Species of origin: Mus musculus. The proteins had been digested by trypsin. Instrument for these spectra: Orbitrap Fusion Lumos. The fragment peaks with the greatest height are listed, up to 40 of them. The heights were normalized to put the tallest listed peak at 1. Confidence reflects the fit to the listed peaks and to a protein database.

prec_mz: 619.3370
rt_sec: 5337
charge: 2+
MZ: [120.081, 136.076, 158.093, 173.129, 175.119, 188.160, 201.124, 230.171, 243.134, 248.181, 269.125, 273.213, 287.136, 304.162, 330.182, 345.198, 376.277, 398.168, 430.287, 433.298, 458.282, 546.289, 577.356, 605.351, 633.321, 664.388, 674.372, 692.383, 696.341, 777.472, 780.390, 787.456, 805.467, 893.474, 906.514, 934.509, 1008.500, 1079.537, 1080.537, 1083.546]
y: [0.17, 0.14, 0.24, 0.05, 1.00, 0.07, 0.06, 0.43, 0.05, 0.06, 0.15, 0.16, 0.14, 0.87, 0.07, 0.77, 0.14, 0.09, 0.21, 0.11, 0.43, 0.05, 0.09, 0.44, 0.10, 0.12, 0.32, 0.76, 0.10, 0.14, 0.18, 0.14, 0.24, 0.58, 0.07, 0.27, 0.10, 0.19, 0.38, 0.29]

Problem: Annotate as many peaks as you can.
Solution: 120.08 immonium F, 158.09 y(1)-NH3, 173.13 SL-CO internal, 175.12 y(1), 201.12 SL internal, 230.17 cleaved tag, 243.13 LE internal, 287.14 y(2)-NH3, 304.16 y(2), 345.20 b(1), 430.29 a(2), 458.28 b(2), 546.29 y(4), 577.36 a(3), 605.35 b(3), 633.32 y(5), 664.39 a(4), 674.37 b(4)-H2O, 692.38 b(4), 777.47 a(5), 780.39 y(6), 787.46 b(5)-H2O, 805.47 b(5), 893.47 y(7), 906.51 a(6), 934.51 b(6)

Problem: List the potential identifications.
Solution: (tmt)-DIFSLEER
Est. probability: 0.99
Also possible: none